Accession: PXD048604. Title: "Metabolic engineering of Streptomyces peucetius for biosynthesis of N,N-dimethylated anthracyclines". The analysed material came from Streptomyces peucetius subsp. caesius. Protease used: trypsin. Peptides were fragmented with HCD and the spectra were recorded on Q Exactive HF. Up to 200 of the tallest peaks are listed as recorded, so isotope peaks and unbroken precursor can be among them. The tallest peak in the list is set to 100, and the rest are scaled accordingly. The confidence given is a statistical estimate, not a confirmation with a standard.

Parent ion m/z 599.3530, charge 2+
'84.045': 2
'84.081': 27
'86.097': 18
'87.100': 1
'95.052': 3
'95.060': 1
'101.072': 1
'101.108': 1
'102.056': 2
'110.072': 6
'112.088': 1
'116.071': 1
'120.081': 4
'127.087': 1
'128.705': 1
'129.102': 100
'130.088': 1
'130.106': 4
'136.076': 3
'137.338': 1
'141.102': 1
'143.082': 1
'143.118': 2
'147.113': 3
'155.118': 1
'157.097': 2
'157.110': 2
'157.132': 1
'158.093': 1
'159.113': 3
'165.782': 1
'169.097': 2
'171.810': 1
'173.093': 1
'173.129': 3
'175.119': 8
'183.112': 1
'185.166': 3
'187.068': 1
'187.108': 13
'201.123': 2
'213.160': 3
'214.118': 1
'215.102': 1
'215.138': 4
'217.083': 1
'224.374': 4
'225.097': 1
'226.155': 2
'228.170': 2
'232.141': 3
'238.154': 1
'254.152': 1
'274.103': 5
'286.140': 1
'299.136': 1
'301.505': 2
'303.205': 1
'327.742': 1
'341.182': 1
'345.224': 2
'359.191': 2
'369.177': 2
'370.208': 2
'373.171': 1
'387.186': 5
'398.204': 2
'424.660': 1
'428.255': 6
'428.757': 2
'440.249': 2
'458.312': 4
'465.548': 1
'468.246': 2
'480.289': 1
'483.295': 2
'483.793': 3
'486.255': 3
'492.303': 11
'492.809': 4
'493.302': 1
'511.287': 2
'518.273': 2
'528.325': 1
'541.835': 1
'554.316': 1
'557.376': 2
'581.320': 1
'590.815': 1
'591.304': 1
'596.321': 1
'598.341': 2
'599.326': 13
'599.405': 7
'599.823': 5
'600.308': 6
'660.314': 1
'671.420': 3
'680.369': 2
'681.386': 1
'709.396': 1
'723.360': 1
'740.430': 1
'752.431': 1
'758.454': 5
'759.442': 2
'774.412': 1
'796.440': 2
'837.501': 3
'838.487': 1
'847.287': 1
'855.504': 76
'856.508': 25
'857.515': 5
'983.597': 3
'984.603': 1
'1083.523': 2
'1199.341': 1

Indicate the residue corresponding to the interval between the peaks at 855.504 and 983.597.
gap=128.093; residue=lysine (K); residue mass=128.095

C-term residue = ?
Arginine, R.

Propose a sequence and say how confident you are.
DVKPSNVLIGR 99%

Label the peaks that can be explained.
ion	m/z
y1	175.119
y2	232.141
y3	345.224
y4	458.312
y5	557.376
y6	671.420
y7	758.454
y8	855.504
y8^2	428.255
y9	983.597
y9^2	492.303
y10^2	541.835
b2	215.102
b4	440.249
y1-H2O	157.110
y1-NH3	158.093
y8-H2O	837.501
y9-H2O^2	483.295
b7-NH3	723.360
a2	187.108
internal VL-CO	185.166
internal VL	213.160
internal NV	214.118
internal KP	226.155
internal VK	228.170
internal PSN	299.136
internal PSNV	398.204
internal PSNVL	511.287
K-NH3 immonium	84.081
L/I immonium	86.097
K immonium	101.108
R-NH3 immonium	112.088
L/I immonium 13C	87.100
y8^2 13C	428.757
y9^2 13C	492.809
y8 13C	856.508
y8 13C2	857.515
y9 13C	984.603